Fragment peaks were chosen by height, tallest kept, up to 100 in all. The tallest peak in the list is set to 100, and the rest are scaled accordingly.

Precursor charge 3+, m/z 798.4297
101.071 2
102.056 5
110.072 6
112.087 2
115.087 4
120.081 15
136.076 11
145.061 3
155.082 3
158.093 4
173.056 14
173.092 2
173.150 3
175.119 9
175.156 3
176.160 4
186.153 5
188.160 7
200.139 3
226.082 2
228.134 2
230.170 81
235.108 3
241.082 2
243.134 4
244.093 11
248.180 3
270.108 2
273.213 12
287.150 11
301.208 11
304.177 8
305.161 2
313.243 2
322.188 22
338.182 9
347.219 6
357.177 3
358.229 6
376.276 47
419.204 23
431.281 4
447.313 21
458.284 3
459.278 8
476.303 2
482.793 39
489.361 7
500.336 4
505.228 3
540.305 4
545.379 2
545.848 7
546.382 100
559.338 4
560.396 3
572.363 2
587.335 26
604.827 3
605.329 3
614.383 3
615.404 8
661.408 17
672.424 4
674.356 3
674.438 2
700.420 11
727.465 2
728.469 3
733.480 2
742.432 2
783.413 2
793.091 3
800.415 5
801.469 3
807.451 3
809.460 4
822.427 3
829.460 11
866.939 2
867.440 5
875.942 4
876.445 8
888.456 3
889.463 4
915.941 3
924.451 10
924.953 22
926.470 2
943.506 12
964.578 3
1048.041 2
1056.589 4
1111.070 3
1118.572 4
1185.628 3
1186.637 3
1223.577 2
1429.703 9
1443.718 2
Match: (+229.16)-AGTQIENIEEDFRDGLK(+229.16) (prob. 0.99)
Chemical formula: C98[13C]8H171N25[15N]2O35
Monoisotopic mass: 2392.2640 Da
Explained intensity: 69%
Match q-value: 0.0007
Protein: Alpha-actinin-1 (Actn1, Q7TPR4)
Peaks accounted for: 376.276 = y1, 489.361 = y2, 546.382 = y3, 661.408 = y4, 964.578 = y6, 482.793 = y6++, 540.305 = y7++, 604.827 = y8++, 301.208 = b1, 358.229 = b2, 459.278 = b3, 587.335 = b4, 700.420 = b5, 829.460 = b6, 943.506 = b7, 1056.589 = b8, 1185.628 = b9, 1429.703 = b11, 866.939 = b13++, 924.451 = b14++, 926.470 = b7-NH3, 915.941 = b14-NH3++, 273.213 = a1, 431.281 = a3, 559.338 = a4, 672.424 = a5, 801.469 = a6, 145.061 = DG-CO internal, 173.056 = DG internal, 200.139 = NI-CO internal, 226.082 = EN-H2O internal, 228.134 = NI internal, 243.134 = IE internal, 244.093 = EN internal, 304.177 = FR internal, 357.177 = IEN internal, 419.204 = DFR internal, 101.071 = Imm-Q, 102.056 = Imm-E, 112.087 = Imm-R-NH3, 120.081 = Imm-F, 230.170 = intact tag, 605.329 = y8++ isotope, 924.953 = b14++ isotope, 1186.637 = b9 isotope

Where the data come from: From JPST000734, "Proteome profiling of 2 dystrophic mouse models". The sample was sourced from Mus musculus. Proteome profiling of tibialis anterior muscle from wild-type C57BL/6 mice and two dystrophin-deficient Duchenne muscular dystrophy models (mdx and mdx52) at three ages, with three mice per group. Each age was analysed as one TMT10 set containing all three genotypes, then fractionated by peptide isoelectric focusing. Recorded for this sample: strain: C57BL/6 background; material: tibialis anterior muscle; health: mixed: healthy and Duchenne muscular dystrophy models; time: 16 weeks of age; multiplexed genotypes: wild type, mdx, mdx52 (3 mice each); fraction: IEF fraction 20. Digestion protease: trypsin. Mass spectrometer: Q Exactive. Fragmentation method: HCD.